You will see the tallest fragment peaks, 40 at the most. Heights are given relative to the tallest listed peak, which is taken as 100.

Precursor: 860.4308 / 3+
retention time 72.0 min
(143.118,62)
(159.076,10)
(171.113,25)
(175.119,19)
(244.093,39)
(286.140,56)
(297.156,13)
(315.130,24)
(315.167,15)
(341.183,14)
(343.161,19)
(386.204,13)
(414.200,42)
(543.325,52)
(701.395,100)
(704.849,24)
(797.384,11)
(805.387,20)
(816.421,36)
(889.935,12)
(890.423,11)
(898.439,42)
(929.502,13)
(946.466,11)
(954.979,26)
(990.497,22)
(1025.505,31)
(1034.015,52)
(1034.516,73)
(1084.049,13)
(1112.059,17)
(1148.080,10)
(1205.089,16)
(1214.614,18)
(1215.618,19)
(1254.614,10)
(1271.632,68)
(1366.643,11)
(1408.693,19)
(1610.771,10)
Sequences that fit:
* AVDAGVSAISVSNHGGNNLDGTPASIR 99%
Modifications: none | Formula: C106H175N35O40 | Precursor error: -1.2 ppm | Cleavages seen: 18 of 26 | Order not shown by the fragments: S10-V11, S12-N13, G16-N18, G21-T22, P23-I26
Matched peaks: a2 = 143.118; int. SA = 159.076; b2 = 171.113; y1 = 175.119; int. DAG = 244.093; b3 = 286.140; int. AGVS = 315.167; int. NLD = 343.161; a5 = 386.204; b5 = 414.200; y5 = 543.325; y7 = 701.395; y14(2+) = 704.849; y16(2+) = 805.387; y8 = 816.421; y18(2+) = 898.439; y9 = 929.502; y19-NH3(2+) = 946.466; y19(2+) = 954.979; y20(2+) = 990.497; y21-NH3(2+) = 1025.505; y21(2+) = 1034.015; y21(2+) M+1 = 1034.516; y23(2+) = 1112.059; y25(2+) = 1205.089; y12 = 1214.614; y12 M+1 = 1215.618; y26(2+) = 1254.614; y13 = 1271.632; y14 = 1408.693

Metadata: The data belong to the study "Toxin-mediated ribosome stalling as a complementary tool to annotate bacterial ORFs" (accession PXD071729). Taxonomy: Mycobacterium tuberculosis H37Rv. Protein cleavage by trypsin. Mass spectrometer: Orbitrap Eclipse.